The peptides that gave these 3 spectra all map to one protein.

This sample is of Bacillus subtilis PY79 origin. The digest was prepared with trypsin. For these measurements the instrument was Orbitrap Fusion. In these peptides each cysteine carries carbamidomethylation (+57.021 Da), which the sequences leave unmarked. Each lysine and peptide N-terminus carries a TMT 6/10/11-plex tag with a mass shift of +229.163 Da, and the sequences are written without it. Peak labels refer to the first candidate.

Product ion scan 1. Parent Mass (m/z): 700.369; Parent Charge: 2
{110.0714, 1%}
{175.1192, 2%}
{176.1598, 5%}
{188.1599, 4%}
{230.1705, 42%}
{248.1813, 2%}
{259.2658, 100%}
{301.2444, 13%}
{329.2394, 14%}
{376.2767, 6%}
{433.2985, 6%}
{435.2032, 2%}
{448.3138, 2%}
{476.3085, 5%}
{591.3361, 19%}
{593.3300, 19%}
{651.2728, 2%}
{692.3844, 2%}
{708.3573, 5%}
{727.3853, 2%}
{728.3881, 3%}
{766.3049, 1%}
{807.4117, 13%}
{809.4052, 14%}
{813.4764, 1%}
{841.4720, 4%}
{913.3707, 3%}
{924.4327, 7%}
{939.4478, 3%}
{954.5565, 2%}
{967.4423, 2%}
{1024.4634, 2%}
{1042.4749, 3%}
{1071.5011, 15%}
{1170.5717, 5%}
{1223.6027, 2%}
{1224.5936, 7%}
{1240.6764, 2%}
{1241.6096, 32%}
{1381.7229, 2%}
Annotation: y1 +K at 376.2767, y2 +G at 433.2985, y3 +C at 593.3300, y4 +D at 708.3573, y5 +T at 809.4052, y6 +D at 924.4327, y7 +F at 1071.5011, b1 +V at 329.2394, b2 +F at 476.3085, b3 +D at 591.3361, b4 +T at 692.3844, b5 +D at 807.4117, b6 +C at 967.4423, b7 +G at 1024.4634, a1 at 301.2444, a2 at 448.3138, a6 at 939.4478, intact tag at 230.1705
Possible sequences:
#1 VFDTDCGK [confident]

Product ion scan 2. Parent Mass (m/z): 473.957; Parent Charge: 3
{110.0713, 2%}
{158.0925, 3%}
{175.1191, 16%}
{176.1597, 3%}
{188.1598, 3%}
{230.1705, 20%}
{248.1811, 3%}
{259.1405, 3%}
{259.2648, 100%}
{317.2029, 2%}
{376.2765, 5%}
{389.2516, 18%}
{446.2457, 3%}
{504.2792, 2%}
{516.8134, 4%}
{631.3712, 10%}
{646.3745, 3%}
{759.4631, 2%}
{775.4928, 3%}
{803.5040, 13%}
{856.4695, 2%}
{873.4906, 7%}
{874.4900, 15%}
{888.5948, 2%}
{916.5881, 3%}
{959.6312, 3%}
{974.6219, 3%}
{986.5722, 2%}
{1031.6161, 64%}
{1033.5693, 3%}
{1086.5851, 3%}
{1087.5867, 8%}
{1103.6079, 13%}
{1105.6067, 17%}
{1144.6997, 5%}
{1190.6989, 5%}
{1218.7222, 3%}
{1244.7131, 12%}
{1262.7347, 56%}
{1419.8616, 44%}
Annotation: y1 +R at 175.1191, y3 +LT at 389.2516, y4 +D at 504.2792, y6 +KL at 974.6219, b1 +S at 317.2029, b2 +E at 446.2457, b3 +K at 803.5040, b4 +L at 916.5881, b5 +D at 1031.6161, b6 +L at 1144.6997, y1-NH3 at 158.0925, y2-NH3 at 259.1405, a4 at 888.5948, p at 1419.8616, intact tag at 230.1705
Possible sequences:
#1 SEKLDLTR [confident]

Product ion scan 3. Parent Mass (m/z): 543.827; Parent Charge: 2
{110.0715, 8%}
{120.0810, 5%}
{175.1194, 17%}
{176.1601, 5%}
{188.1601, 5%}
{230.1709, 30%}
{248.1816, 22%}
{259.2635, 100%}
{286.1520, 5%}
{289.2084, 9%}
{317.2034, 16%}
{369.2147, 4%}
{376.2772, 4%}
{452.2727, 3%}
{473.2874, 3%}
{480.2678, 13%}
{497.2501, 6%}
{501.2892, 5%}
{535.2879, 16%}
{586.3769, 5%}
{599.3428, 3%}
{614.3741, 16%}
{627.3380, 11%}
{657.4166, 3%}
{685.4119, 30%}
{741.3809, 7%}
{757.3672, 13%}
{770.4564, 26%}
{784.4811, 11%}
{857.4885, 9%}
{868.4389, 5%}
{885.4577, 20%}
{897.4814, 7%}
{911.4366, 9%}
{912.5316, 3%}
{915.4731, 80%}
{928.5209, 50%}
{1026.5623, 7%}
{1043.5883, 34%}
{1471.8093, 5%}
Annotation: y1 +R at 175.1194, y4 +AVQ at 473.2874, y7 +PSL at 770.4564, b1 +S at 317.2034, b3 +PS at 501.2892, b4 +L at 614.3741, b5 +A at 685.4119, b6 +V at 784.4811, b7 +Q at 912.5316, y2-NH3 at 286.1520, a1 at 289.2084, a4 at 586.3769, a5 at 657.4166, PSLA internal at 369.2147, intact tag at 230.1709
Possible sequences:
#1 SPSLAVQR [confident]

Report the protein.
Probable hydrolase YhcX (yhcX, P54608).

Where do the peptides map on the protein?
SEKLDLTR (2-9), SPSLAVQR (284-291), VFDTDCGK (366-373).

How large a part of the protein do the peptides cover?
24 of the 513 residues, or 5%.